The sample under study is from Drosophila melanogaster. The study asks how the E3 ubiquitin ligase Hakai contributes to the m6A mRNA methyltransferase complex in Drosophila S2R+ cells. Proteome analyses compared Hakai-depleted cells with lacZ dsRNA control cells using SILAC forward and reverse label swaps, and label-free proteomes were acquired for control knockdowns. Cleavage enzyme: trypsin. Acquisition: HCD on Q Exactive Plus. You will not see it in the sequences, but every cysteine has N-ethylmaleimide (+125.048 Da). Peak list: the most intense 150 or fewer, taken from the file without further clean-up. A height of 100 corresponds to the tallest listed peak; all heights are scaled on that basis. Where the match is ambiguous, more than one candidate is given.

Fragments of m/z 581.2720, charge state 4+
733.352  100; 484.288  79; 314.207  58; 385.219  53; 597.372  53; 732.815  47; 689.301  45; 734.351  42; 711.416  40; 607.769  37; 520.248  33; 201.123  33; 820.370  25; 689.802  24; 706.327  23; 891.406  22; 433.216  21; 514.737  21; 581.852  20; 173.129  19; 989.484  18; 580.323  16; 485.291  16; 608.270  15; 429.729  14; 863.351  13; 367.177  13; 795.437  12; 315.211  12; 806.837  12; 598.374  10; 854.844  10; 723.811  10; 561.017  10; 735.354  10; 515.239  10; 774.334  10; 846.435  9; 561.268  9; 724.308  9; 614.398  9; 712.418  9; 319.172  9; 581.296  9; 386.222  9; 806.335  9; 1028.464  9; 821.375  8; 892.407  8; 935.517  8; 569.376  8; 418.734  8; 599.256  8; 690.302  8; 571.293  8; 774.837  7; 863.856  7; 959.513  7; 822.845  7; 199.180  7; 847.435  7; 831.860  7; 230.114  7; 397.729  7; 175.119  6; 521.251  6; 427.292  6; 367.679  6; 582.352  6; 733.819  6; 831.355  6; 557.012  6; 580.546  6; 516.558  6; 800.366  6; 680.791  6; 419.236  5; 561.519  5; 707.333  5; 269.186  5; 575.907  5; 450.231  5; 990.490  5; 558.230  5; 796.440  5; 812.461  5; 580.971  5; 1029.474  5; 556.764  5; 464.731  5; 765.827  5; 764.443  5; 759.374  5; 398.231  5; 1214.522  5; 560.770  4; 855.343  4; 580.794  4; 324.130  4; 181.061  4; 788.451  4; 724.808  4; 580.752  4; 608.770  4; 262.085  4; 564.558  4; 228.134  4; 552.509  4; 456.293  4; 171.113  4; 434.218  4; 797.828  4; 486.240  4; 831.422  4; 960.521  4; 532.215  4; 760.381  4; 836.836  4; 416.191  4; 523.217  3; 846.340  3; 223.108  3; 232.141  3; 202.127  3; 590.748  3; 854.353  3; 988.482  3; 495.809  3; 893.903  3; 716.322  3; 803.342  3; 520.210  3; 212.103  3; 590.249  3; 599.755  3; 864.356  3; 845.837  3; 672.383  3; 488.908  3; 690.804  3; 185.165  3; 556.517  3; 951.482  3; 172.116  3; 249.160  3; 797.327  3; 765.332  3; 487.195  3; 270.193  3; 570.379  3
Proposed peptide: RIDVINM(ox)SYGEHANWSNSGR (confidence 0.99)
Modifications: oxidation on M7 | Formula: C97H148N32O33S | Calculated mass: 2321.0607 Da | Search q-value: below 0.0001 | Order not fixed by the main ion series: R1-D3, G10-E11
Peak annotations: 484.288 [b4+], 385.219 [b3+], 597.372 [b5+], 732.815 [y13++], 689.301 [y12++], 711.416 [b6+], 607.769 [y11++], 520.248 [y5+], 820.370 [y7+], 689.802 [y12++ iso1], 706.327 [y6+], 891.406 [y8+], 433.216 [y4+], 514.737 [y9++], 485.291 [b4+ iso1], 608.270 [y11++ iso1], 429.729 [b7++], 863.351 [y15++], 806.837 [y14++ iso1], 598.374 [b5+ iso1], 854.844 [y15-NH3++], 723.811 [y13-H2O++], 515.239 [y9++ iso1], 774.334 [y14-CH4SO++], 724.308 [y13-H2O++ iso1], 712.418 [b6+ iso1], 319.172 [y3+], 386.222 [b3+ iso1], 806.335 [y14++], 1028.464 [y9+], 821.375 [y7+ iso1], 892.407 [y8+ iso1], 569.376 [a5+], 599.256 [y11-NH3++], 690.302 [y12++ iso2], 774.837 [y14-CH4SO++ iso1], 863.856 [y15++ iso1], 831.860 [y15-CH4SO++ iso1], 175.119 [y1+], 521.251 [y5+ iso1], 831.355 [y15-CH4SO++], 800.366 [b14-NH3++], 680.791 [y12-NH3++], 707.333 [y6+ iso1], 575.907 [y15+++], 1029.474 [y9+ iso1], 464.731 [b8-NH3++], 1214.522 [y11+], 855.343 [y15-NH3++ iso1], 324.130 [int(GEH)], 724.808 [y13-H2O++ iso2], 608.770 [y11++ iso2], 262.085 [int(NM(ox))], 228.134 [int(IN)], 456.293 [a4+], 434.218 [y4+ iso1], 797.828 [y14-NH3++], 416.191 [y4-NH3+], 232.141 [y2+], 854.353 [y15-H2O++], 803.342 [y7-NH3+], 599.755 [y11-NH3++ iso1], 864.356 [y15++ iso2], 690.804 [y12++ iso3], 797.327 [y14-H2O++], 487.195 [int(YGEH)], 570.379 [a5+ iso1]